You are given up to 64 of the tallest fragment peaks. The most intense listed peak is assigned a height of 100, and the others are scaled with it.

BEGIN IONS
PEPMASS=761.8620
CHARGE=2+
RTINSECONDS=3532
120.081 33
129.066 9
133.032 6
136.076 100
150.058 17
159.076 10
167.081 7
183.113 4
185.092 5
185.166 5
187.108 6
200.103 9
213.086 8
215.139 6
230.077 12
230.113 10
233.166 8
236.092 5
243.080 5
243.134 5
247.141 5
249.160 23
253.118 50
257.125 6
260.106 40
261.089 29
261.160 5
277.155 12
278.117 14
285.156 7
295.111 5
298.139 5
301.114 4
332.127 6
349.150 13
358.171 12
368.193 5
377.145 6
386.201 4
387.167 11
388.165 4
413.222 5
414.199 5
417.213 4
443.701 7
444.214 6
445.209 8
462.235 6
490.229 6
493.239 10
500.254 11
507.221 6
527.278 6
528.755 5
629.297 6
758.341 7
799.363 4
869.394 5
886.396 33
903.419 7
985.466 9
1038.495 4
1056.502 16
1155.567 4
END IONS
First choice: GGDFLEGNIITGAQM [0.99]
Intensity explained: 39% | Backbone bonds with an ion: 8 of 14 | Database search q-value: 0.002 | Observed mass: 1521.709 Da | Specificity: one end was not made by the enzyme
Peak labels: 120.08 [immonium F]; 150.06 [y1+]; 230.08 [b3+]; 230.11 [int. TGA]; 257.13 [int. GAQ]; 260.11 [y2-H2O+]; 261.09 [y2-NH3+]; 278.12 [y2+]; 285.16 [int. GNI]; 301.11 [int. EGN]; 332.13 [y3-NH3+]; 349.15 [y3+]; 358.17 [int. TGAQ]; 377.15 [b4+]; 388.17 [y4-H2O+]; 414.20 [int. LEGN]; 462.24 [a5+]; 490.23 [b5+]; 507.22 [y5+]; 886.40 [b9-NH3+]; 903.42 [b9+]

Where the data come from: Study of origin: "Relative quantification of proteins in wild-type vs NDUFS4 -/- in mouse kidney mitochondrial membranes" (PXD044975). organism=Mus musculus. Experimental condition: material: kidney mitochondrial membranes; genotype: wild type; health: healthy; time: age 4-5 weeks. The proteins were cleaved with trypsin. Instrument used: Q Exactive HF. Fragmentation used: HCD.